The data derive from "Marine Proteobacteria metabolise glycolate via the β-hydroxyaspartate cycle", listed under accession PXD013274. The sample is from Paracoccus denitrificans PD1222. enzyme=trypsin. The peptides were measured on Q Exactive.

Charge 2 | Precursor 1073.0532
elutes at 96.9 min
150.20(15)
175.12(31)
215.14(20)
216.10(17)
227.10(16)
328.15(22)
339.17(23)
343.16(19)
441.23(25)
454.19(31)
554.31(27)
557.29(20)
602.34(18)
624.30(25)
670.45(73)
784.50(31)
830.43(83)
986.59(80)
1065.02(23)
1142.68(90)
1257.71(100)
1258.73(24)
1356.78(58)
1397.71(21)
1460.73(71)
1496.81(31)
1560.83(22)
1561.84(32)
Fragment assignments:
670.45  y6
784.50  y7
986.59  y9
1142.68  y11
1257.71  y12
1356.78  y13
1560.83  y15
339.17  b3-H2O
454.19  b4-H2O
624.30  b6-H2O
215.14  a2
216.10  internal-TN
343.16  internal-LND
1561.84  y15+i
Peptide candidates:
#1 ELNDLGM[Oxidation]VDGVTTNPSLILK - high
Modifications: oxidation on M7; Matched intensity: 59%; Bond coverage: 7 of 19; Protein: Probable transaldolase (tal, A1B4Z2); Position in protein: 15-34; Organism: Paracoccus denitrificans; Observed mass: 2144.092 Da; Stretches of unproven order: E1-L5, G6-M7, G10-V11, P15-K20